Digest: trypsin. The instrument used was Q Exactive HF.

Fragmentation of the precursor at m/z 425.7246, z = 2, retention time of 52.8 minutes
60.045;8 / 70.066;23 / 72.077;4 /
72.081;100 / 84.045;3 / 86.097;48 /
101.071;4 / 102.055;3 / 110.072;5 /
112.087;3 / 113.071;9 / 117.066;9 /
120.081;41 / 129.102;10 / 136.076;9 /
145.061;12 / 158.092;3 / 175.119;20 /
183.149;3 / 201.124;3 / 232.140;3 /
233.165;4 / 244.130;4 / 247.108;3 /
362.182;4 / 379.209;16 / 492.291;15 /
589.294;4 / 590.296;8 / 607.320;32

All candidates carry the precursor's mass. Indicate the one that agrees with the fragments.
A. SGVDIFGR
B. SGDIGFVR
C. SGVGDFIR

A = SGVDIFGR.

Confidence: very strong, 99%
Fragment ions: y1+ at 175.12; y2+ at 232.14; y3+ at 379.21; y4+ at 492.29; y5+ at 607.32; b2+ at 145.06; b3+ at 244.13; y1-NH3+ at 158.09; y3-NH3+ at 362.18; y5-NH3+ at 590.30; a1+ at 60.05; a2+ at 117.07; immonium V at 72.08; immonium L/I at 86.10; immonium R-NH3 at 112.09; immonium F at 120.08